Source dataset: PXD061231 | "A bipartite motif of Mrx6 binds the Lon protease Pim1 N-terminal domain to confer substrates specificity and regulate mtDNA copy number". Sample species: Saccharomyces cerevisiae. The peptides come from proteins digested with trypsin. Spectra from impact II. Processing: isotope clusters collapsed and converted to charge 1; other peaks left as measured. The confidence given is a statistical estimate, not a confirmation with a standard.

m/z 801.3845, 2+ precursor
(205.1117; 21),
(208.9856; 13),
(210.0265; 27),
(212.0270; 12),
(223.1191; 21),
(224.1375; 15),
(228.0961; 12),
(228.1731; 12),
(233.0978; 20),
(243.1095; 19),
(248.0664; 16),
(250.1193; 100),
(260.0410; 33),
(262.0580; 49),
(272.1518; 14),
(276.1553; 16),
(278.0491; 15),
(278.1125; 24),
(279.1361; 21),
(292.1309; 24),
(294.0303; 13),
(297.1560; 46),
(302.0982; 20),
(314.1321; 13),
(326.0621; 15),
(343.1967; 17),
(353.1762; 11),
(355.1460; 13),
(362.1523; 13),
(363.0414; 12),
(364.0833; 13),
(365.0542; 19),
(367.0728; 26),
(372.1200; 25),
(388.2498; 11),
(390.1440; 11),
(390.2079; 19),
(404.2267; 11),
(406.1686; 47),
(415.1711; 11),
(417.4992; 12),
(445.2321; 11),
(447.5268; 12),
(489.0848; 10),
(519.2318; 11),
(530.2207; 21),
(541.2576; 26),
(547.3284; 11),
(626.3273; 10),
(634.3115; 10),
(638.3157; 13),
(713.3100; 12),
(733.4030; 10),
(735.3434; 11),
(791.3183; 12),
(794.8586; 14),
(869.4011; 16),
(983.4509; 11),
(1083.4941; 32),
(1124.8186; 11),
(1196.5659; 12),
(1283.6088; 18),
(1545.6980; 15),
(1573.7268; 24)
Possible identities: {"NYQLTNTETFNEK": 0.40}
Neutral mass: 1600.754 Da
Assigned peaks:
(205.1117; 21) ?,
(208.9856; 13) ?,
(210.0265; 27) ?,
(212.0270; 12) ?,
(223.1191; 21) ?,
(224.1375; 15) ?,
(228.0961; 12) ?,
(228.1731; 12) ?,
(233.0978; 20) ?,
(243.1095; 19) ?,
(248.0664; 16) ?,
(250.1193; 100) a2+,
(260.0410; 33) ?,
(262.0580; 49) ?,
(272.1518; 14) ?,
(276.1553; 16) y2+,
(278.0491; 15) ?,
(278.1125; 24) b2+,
(279.1361; 21) ?,
(292.1309; 24) ?,
(294.0303; 13) ?,
(297.1560; 46) ?,
(302.0982; 20) ?,
(314.1321; 13) ?,
(326.0621; 15) ?,
(343.1967; 17) internal QLT,
(353.1762; 11) ?,
(355.1460; 13) ?,
(362.1523; 13) ?,
(363.0414; 12) ?,
(364.0833; 13) ?,
(365.0542; 19) ?,
(367.0728; 26) ?,
(372.1200; 25) ?,
(388.2498; 11) ?,
(390.1440; 11) ?,
(390.2079; 19) ?,
(404.2267; 11) ?,
(406.1686; 47) b3+,
(415.1711; 11) ?,
(417.4992; 12) ?,
(445.2321; 11) ?,
(447.5268; 12) ?,
(489.0848; 10) ?,
(519.2318; 11) ?,
(530.2207; 21) ?,
(541.2576; 26) ?,
(547.3284; 11) ?,
(626.3273; 10) ?,
(634.3115; 10) ?,
(638.3157; 13) y5+,
(713.3100; 12) ?,
(733.4030; 10) ?,
(735.3434; 11) y12-H2O++,
(791.3183; 12) ?,
(794.8586; 14) ?,
(869.4011; 16) ?,
(983.4509; 11) ?,
(1083.4941; 32) y9+,
(1124.8186; 11) ?,
(1196.5659; 12) y10+,
(1283.6088; 18) ?,
(1545.6980; 15) ?,
(1573.7268; 24) ?